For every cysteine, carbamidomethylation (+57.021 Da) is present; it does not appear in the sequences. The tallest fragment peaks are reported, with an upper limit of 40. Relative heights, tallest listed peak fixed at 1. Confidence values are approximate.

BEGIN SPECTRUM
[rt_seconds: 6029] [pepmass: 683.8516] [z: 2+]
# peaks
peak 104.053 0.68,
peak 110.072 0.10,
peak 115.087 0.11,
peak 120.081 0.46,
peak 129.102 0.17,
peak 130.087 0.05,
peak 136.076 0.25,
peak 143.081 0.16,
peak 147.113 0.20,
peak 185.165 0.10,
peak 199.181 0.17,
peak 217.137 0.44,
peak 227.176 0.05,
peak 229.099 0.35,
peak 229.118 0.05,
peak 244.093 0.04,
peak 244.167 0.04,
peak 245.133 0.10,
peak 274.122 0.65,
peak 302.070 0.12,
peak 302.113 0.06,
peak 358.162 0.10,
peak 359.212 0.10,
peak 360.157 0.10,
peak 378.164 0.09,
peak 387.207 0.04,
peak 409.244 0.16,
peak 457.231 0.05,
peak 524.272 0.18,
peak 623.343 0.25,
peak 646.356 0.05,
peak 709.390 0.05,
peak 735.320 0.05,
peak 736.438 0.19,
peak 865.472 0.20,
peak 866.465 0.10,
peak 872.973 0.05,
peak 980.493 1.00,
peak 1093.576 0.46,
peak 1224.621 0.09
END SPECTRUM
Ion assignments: 147.113 = y1, 409.244 = y3, 524.272 = y4, 623.343 = y5, 865.472 = y7, 980.493 = y8, 1093.576 = y9, 1224.621 = y10, 143.081 = b2, 274.122 = b3, 387.207 = b4, 129.102 = y1-H2O, 130.087 = y1-NH3, 115.087 = a2, 359.212 = a4, 217.137 = int MI-CO, 229.118 = int ID, 245.133 = int MI, 358.162 = int IDE, 360.157 = int MID, 378.164 = int VDY, 457.231 = int DEIV, 104.053 = immonium M, 136.076 = immonium Y
Top hit: AAMIDEIVDYVK
Estimated probability: 99%
Calculated mass: 1365.6850 Da
Precursor error: +2.7 ppm
Share of listed intensity explained: 74%
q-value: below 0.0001
Observed mass: 1365.689 Da
Order not shown by the fragments: E6-I7, Y10-V11

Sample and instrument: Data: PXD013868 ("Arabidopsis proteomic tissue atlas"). Sample: Arabidopsis thaliana. Sample details: strain: Columbia-0; genotype: wild type. Peptides were generated by digestion with trypsin. Tandem mass spectra were obtained on Q Exactive HF by means of HCD fragmentation.